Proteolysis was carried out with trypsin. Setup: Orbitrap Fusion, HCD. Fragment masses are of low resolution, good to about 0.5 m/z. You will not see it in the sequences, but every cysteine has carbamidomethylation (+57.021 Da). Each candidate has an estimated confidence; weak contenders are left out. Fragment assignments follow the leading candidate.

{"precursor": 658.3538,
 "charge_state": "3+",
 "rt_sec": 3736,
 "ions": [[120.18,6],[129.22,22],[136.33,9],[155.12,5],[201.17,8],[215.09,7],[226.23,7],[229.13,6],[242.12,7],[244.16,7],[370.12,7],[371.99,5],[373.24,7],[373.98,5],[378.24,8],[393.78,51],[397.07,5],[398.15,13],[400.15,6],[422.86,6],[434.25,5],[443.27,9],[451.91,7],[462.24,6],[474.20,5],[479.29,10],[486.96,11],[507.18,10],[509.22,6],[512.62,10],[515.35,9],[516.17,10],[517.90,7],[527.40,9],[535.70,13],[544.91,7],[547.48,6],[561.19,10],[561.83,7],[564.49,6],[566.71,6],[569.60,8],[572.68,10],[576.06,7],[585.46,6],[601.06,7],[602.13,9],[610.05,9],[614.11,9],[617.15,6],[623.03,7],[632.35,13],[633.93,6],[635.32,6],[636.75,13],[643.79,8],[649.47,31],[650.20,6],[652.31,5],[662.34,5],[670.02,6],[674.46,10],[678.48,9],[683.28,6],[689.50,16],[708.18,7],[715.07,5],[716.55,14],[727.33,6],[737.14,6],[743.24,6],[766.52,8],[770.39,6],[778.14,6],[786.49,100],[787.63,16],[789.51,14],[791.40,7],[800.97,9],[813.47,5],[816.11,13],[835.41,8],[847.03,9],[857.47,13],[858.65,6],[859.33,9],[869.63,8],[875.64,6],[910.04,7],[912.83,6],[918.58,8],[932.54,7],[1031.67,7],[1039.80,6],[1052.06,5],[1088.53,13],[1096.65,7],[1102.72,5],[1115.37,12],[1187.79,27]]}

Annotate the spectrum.
462.24 y4+, 561.19 y5+, 632.35 y6+, 689.50 y7+, 786.49 y8+, 393.78 y8++, 443.27 y9++, 800.97 y15++, 373.24 b4+, 727.33 b7+, 1088.53 b10+, 544.91 b10++, 1187.79 b11+, 857.47 b8-NH3+, 479.29 b9-H2O++, 120.18 imm F, 787.63 y8+ 13C

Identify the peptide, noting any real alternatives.
* LGSDPTRFTIVPGAVDTAR (prob. 99%)

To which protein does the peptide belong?
Glycosyltransferase family 4 protein (KEC54_15120, A0AAX3WA25), residues 172 to 190 (other genes whose proteins hold it: 1).

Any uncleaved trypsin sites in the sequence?
Total missed: 1 (after R7).

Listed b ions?
b4, b7, b10 and b11.